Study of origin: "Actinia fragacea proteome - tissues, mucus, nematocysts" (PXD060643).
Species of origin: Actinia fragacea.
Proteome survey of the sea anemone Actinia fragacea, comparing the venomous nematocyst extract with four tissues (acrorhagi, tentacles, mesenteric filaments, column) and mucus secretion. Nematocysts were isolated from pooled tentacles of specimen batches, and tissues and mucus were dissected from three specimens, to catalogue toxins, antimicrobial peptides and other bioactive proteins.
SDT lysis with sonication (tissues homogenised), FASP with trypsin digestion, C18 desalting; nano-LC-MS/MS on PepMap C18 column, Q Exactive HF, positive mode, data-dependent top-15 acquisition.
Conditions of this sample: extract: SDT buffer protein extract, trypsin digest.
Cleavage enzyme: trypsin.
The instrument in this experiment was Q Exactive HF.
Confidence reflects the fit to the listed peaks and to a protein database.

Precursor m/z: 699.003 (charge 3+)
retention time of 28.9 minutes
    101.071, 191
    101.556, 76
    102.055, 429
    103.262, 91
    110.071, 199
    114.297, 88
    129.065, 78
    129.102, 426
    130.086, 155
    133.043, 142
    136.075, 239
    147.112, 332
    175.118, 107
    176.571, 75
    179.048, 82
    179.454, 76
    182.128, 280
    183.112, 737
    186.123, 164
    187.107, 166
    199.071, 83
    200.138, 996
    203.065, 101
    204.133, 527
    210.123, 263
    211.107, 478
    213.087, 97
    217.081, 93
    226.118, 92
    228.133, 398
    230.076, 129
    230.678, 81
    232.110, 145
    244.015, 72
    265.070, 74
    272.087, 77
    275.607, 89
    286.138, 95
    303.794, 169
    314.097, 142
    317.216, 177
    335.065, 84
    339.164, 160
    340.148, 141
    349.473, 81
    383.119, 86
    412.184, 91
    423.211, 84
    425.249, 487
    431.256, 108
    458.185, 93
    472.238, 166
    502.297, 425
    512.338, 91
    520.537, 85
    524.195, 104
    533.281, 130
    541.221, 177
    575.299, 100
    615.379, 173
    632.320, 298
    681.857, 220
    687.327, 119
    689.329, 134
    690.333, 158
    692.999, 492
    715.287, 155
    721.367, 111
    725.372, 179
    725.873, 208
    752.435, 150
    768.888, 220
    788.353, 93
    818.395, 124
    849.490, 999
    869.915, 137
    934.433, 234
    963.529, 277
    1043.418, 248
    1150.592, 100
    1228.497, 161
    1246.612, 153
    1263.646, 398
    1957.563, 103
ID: QVESDSSVNDANPHIANIGK 90%
PTMs: none | Chemical formula: C86H139N27O34 | Monoisotopic mass: 2093.9978 Da | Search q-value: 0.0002 | Neutral mass: 2093.987 Da
Ions assigned:
- 147.112: y1 +K
- 204.133: y2 +G
- 317.216: y3 +I
- 431.256: y4 +N
- 502.297: y5 +A
- 615.379: y6 +I
- 752.435: y7 +H
- 849.490: y8 +P
- 425.249: y8++
- 963.529: y9 +N
- 575.299: y11++ +DA
- 1263.646: y12 +N
- 632.320: y12++
- 681.857: y13++ +V
- 725.372: y14++ +S
- 768.888: y15++ +S
- 869.915: y17++ +SD
- 934.433: y18++ +E
- 228.133: b2 +QV
- 129.102: y1-H2O
- 130.086: y1-NH3
- 186.123: y2-H2O
- 187.107: y2-NH3
- 1246.612: y12-NH3
- 210.123: b2-H2O
- 211.107: b2-NH3
- 339.164: b3-H2O
- 340.148: b3-NH3
- 541.221: b5-H2O
- 715.287: b7-H2O
- 1043.418: b10-H2O
- 1228.497: b12-H2O
- 788.353: b15-H2O++
- 101.071: a1
- 200.138: a2
- 692.999: precursor-H2O+++
- 199.071: internal ES-H2O
- 203.065: internal SD
- 217.081: internal ES
- 230.076: internal ND
- 533.281: internal PHIAN
- 102.055: imm(E)
- 110.071: imm(H)
- 725.873: y14++ 13C